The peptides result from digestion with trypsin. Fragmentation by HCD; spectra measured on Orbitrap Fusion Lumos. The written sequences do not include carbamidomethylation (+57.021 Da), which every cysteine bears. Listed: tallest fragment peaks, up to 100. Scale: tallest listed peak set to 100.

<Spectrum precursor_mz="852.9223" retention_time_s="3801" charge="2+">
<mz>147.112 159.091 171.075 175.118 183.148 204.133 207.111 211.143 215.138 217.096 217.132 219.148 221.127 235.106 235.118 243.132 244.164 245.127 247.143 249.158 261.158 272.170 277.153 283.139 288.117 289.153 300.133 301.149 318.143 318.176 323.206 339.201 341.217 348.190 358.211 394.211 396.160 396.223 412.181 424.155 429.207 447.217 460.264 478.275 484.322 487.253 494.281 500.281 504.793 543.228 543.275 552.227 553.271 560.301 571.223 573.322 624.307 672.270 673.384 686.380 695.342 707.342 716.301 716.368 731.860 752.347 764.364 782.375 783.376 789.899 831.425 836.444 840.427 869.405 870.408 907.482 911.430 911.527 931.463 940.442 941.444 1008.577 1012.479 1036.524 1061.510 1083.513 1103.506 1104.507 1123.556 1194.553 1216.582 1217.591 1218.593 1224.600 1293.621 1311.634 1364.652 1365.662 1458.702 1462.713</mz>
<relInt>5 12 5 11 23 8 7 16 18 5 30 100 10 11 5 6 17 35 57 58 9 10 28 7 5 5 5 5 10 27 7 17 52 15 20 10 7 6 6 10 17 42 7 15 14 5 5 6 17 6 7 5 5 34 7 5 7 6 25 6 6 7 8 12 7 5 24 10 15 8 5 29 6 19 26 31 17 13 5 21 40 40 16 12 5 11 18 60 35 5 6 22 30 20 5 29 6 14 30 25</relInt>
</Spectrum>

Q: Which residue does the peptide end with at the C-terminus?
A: Lysine, i.e. K.

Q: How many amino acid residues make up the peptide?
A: Its length is 15 residues.

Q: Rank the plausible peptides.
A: {"FVFSTSEAYLIENGK": "99%"}

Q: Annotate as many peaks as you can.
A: y1 (147.112), y2 (204.133), a2 (219.148), b2 (247.143), int SEA (288.117), y3-NH3 (301.149), y3 (318.176), int AYL (348.190), b3 (394.211), y4-H2O (429.207), y4 (447.217), y5-NH3 (543.275), y10-H2O 2+ (553.271), y5 (560.301), y6 (673.384), y7 (836.444), b8 (869.405), y8 (907.482), y9 (1036.524), y10 (1123.556), y11 (1224.600), y12-H2O (1293.621), y12 (1311.634), y13 (1458.702)

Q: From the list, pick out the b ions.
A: b2, b3 and b8.